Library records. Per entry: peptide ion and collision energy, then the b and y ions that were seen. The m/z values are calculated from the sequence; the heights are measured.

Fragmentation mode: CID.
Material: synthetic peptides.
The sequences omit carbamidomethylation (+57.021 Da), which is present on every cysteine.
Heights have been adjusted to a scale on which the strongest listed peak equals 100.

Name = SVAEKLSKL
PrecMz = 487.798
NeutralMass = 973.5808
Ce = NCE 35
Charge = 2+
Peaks
> 788.488[100.0] <y7>
> 394.747[72.0] <y7^2+>
> 187.108[36.0] <b2>
> 422.250[25.0] <b8^2+>
> 460.313[25.0] <y4>
> 715.398[25.0] <b7>
> 588.408[18.0] <y5>
> 717.451[18.0] <y6>
> 843.493[14.0] <b8>
> 444.282[12.0] <y8^2+>
> 260.197[11.0] <y2>
> 387.187[10.0] <b4>
> 628.366[10.0] <b6>
> 258.145[9.0] <b3>
> 347.229[9.0] <y3>
> 359.229[3.0] <y6^2+>
> 515.282[3.0] <b5>
> 294.708[1.0] <y5^2+>
> 358.203[1.0] <b7^2+>

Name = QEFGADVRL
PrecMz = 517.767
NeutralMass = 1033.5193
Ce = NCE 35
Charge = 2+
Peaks
> 389.216[100.0] <y7^2+>
> 387.271[91.0] <y3>
> 502.298[90.0] <y4>
> 630.357[84.0] <y6>
> 777.425[43.0] <y7>
> 288.203[35.0] <y2>
> 573.336[23.0] <y5>
> 648.262[21.0] <b6>
> 258.108[14.0] <b2>
> 452.220[10.0] <b8^2+>
> 405.177[9.0] <b3>
> 462.198[3.0] <b4>
> 533.235[2.0] <b5>
> 747.331[2.0] <b7>

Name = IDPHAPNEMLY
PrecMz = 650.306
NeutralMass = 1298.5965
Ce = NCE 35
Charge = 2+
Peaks
> 559.769[100.0] <b10^2+>
> 503.227[91.0] <b9^2+>
> 1005.446[52.0] <b9>
> 536.250[32.0] <y9^2+>
> 766.344[18.0] <y6>
> 1118.530[18.0] <b10>
> 534.267[17.0] <b5>
> 295.165[15.0] <y2>
> 631.320[12.0] <b6>
> 1071.493[10.0] <y9>
> 874.405[8.0] <b8>
> 437.706[6.0] <b8^2+>
> 463.230[5.0] <b4>
> 593.763[5.0] <y10^2+>
> 837.381[5.0] <y7>
> 487.724[4.0] <y8^2+>
> 229.118[3.0] <b2>
> 426.206[3.0] <y3>
> 745.363[2.0] <b7>
> 373.185[1.0] <b7^2+>
> 555.248[1.0] <y4>

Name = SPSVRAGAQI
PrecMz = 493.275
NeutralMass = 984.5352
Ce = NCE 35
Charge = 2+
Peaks
> 427.728[100.0] <b9^2+>
> 449.759[27.0] <y9^2+>
> 801.458[25.0] <y8>
> 615.357[23.0] <y6>
> 726.389[23.0] <b8>
> 527.294[16.0] <b5>
> 854.448[16.0] <b9>
> 185.092[12.0] <b2>
> 401.233[10.0] <y8^2+>
> 459.256[10.0] <y5>
> 598.331[10.0] <b6>
> 655.352[10.0] <b7>
> 714.426[9.0] <y7>
> 260.160[6.0] <y2>
> 371.193[5.0] <b4>
> 328.180[4.0] <b7^2+>
> 331.198[4.0] <y3>
> 363.698[4.0] <b8^2+>
> 272.124[2.0] <b3>
> 388.219[2.0] <y4>
> 898.510[1.0] <y9>

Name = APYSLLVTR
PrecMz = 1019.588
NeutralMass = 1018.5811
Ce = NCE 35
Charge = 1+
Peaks
> 645.361[100.0] <b6>
> 744.429[61.0] <b7>
> 688.435[58.0] <y6>
> 851.499[55.0] <y7>
> 532.277[44.0] <b5>
> 601.403[24.0] <y5>
> 845.477[20.0] <b8>
> 419.193[13.0] <b4>
> 948.551[13.0] <y8>
> 332.160[12.0] <b3>
> 488.319[12.0] <y4>
> 375.235[9.0] <y3>